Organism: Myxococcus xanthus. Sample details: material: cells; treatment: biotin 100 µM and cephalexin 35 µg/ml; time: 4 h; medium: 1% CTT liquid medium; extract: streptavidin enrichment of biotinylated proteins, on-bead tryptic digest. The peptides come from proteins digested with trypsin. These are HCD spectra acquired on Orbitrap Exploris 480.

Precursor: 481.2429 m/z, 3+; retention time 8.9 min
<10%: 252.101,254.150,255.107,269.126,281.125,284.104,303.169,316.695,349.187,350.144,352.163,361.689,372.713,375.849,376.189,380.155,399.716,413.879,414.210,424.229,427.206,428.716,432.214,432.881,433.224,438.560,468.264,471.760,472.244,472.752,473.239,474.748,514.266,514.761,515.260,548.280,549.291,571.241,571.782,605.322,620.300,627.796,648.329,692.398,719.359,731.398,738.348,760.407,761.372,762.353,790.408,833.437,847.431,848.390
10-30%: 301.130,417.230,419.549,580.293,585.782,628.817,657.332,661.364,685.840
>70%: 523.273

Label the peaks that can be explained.
y(5)^2	316.695
y(7)^2 +SN	417.230
y(8)^2 +D	474.748
y(9)^2 +P	523.273
y(10)^2 +N	580.293
y(11)^2 +P	628.817
y(11)^3	419.549
y(12)^2 +G	657.332
y(13)^2 +G	685.840
y(9)-H2O^2	514.266
y(9)-NH3^2	514.761
y(10)-NH3^2	571.782
y(11)-NH3^2	620.300
y(12)-H2O^2	648.329
b(5)-NH3	380.155
internal GPN	269.126
y(9)-NH3^2 iso1	515.260

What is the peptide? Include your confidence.
AGGPNPDSNSTLRR (0.99)